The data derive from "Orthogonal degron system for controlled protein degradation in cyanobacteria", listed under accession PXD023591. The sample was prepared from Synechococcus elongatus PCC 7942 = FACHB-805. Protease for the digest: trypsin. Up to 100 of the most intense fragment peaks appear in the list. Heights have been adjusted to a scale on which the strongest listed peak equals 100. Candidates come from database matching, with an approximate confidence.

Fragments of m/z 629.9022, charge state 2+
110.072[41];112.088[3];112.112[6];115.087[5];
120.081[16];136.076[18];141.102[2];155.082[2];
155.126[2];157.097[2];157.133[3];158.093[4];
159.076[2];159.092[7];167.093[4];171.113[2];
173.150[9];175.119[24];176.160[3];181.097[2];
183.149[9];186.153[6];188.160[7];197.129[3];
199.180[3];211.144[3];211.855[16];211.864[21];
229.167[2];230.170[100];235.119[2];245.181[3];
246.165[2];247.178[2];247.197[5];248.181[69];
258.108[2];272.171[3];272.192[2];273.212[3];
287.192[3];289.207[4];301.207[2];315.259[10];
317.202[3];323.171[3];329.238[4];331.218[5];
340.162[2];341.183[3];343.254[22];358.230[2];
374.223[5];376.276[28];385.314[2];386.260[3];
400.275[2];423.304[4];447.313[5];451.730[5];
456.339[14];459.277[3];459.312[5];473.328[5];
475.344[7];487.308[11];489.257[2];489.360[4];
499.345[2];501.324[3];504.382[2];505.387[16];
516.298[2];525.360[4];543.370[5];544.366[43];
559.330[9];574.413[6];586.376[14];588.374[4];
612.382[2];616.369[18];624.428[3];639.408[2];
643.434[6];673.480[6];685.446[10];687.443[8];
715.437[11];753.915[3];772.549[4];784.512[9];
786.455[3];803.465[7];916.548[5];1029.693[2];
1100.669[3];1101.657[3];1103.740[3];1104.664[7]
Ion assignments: cleaved tag at 230.17, a1 at 315.26, b1 at 343.25, y1 at 376.28, y2 at 447.31, b2 at 456.34, y3 at 544.37, a3 at 588.37, b3 at 616.37, y4 at 643.43, a4 at 687.44, b4 at 715.44, y5 at 803.47, y6 at 916.55
Call: [TMT6plex]-LLC[Carbamidomethyl]VPAK[TMT6plex]
Confidence in the match: 99%
Close rivals: none
Formula: C52[13C]8H105N11[15N]2O13S
Calculated mass: 1257.7885 Da
Mass error: +1.1 ppm
Share of listed intensity explained: 34%
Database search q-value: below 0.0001
Protein: Inorganic pyrophosphatase (ppa, Q31NF6)
Residues: 104-110
Taxon: Synechococcus elongatus
Observed mass: 1257.790 Da
Another precursor seems to contribute: [TMT6plex]-SGIVVVVK[TMT6plex] (2+), giving b2 at 374.22, y2 at 475.34, b3 at 487.31, y3 at 574.41, b4 at 586.38, y4 at 673.48, b5 at 685.45, y5 at 772.55, b6 at 784.51